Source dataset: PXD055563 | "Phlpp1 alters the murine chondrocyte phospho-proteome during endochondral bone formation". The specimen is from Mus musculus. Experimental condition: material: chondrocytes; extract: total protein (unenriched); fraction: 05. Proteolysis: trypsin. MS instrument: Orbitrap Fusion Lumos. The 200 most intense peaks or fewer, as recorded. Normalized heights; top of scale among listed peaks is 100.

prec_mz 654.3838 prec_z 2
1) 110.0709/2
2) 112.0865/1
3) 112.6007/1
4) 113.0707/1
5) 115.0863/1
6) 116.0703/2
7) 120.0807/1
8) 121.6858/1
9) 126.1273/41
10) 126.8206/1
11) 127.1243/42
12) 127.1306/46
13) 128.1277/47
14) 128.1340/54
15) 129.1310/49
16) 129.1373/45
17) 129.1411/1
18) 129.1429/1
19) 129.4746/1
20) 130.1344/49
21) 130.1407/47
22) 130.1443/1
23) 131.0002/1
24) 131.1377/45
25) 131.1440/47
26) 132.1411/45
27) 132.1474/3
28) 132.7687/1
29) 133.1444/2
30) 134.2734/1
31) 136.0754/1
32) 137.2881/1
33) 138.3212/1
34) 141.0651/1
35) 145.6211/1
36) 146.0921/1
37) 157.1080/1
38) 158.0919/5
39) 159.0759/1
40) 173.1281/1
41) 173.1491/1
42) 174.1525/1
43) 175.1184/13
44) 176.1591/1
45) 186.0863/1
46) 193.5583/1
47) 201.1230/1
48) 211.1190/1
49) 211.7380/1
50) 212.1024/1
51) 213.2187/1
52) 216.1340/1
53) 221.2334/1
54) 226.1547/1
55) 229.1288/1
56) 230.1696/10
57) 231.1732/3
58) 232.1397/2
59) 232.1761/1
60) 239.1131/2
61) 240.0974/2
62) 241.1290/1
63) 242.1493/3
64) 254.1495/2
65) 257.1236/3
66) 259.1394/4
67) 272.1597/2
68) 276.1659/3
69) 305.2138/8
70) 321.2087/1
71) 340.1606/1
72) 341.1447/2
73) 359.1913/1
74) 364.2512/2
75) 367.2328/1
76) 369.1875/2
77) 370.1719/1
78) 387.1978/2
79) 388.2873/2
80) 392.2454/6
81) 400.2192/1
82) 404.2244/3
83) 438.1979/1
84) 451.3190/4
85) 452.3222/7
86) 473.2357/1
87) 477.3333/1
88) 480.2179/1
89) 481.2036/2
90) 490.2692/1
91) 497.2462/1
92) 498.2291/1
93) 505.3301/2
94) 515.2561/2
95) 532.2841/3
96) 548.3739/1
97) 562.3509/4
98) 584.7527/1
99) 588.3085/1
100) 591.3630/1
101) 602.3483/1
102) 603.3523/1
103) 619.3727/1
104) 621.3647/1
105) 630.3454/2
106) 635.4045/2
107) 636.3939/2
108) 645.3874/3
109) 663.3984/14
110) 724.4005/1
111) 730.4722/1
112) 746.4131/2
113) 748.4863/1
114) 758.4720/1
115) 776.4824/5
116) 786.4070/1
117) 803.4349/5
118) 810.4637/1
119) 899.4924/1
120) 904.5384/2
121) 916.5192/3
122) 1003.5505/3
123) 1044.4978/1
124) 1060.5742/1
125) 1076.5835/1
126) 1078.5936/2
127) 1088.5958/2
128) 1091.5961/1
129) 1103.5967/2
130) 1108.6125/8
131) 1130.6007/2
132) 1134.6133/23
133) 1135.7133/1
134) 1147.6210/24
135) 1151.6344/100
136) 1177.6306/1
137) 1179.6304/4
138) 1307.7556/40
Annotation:
175.1184: y1 +R
276.1659: y2 +T
404.2244: y3 +Q
532.2841: y4 +Q
746.4131: y6 +TI
803.4349: y7 +G
916.5192: y8 +L
392.2454: b1 +[+304.2071]-S
505.3301: b2 +L
562.3509: b3 +G
663.3984: b4 +T
776.4824: b5 +I
904.5384: b6 +Q
157.1080: y1-H2O
158.0919: y1-NH3
259.1394: y2-NH3
387.1978: y3-NH3
515.2561: y4-NH3
786.4070: y7-NH3
899.4924: y8-NH3
758.4720: b5-H2O
364.2512: a1
477.3333: a2
635.4045: a4
748.4863: a5
1307.7556: prec
254.1495: int(LGT-H2O)
272.1597: int(LGT)
400.2192: int(GTIQ)
112.0865: immonium R-NH3
305.2138: tag ion
126.1273: tag reporter
127.1243: tag reporter
127.1306: tag reporter
128.1277: tag reporter
128.1340: tag reporter
129.1310: tag reporter
129.1373: tag reporter
129.1411: tag reporter
129.1429: tag reporter
130.1344: tag reporter
130.1407: tag reporter
130.1443: tag reporter
131.1377: tag reporter
131.1440: tag reporter
132.1411: tag reporter
132.1474: tag reporter
133.1444: tag reporter
Candidate: [+304.2071]-SLGTIQQTR
ID confidence: almost certain
PTMs: a TMTpro tag on the N-terminus | Share of listed intensity explained: 72% | Protein: HEAT repeat-containing protein 1 (Heatr1, G3X9B1) | Residues: 1173-1181 | Protein's organism: Mus musculus | Observed mass: 1306.753 Da | Order taken from the database: none